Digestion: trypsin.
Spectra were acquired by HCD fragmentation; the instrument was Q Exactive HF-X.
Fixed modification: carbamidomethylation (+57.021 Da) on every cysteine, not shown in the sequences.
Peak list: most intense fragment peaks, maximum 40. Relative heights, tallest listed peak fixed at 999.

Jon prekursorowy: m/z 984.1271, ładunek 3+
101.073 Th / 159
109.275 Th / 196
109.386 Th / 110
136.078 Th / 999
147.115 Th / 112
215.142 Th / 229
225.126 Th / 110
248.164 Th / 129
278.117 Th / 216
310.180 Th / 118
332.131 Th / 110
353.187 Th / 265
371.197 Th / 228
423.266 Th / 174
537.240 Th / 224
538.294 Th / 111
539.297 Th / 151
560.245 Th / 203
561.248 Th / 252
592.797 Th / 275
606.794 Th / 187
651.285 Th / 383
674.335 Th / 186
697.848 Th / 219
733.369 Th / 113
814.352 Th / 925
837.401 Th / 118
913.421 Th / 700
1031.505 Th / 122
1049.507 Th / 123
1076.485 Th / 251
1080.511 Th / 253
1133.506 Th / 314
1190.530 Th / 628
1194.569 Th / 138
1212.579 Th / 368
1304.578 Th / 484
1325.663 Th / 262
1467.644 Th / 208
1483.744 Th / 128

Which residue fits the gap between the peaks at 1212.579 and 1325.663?
The residue mass of leucine or isoleucine (L/I) is 113.084, which matches the gap of 113.084.

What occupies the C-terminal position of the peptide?
Lysine, symbol K.

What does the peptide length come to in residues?
Residue count: 25.

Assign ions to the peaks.
101.073 = Imm-Q, 136.078 = Imm-Y, 147.115 = y1, 215.142 = a2, 225.126 = b2-H2O, 248.164 = y2, 278.117 = internal YN, 353.187 = b3-H2O, 371.197 = b3, 537.240 = y4, 606.794 = b10^2, 651.285 = y5, 697.848 = b12-H2O^2, 733.369 = b13-H2O^2, 814.352 = y6, 913.421 = y7, 1031.505 = b9-H2O, 1049.507 = b9, 1076.485 = y8, 1133.506 = y9, 1190.530 = y10, 1194.569 = b10-H2O, 1212.579 = b10, 1304.578 = y11, 1325.663 = b11, 1467.644 = y12, 1483.744 = b13

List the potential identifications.
ELQLEQHNGYISAYNGGYVYNCETK
Probability correct: 99%
Also possible: nothing close

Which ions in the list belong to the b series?
b3, b9, b10, b11 and b13.

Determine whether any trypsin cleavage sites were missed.
Missed cleavages: none.

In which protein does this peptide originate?
Cof-type HAD-IIB family hydrolase (BTBSAS_40133, A0A291KEW8, Brochothrix thermosphacta), residues 55 to 79.

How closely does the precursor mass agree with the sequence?
The mass error is +12.0 ppm, as the calculated m/z is 984.1153.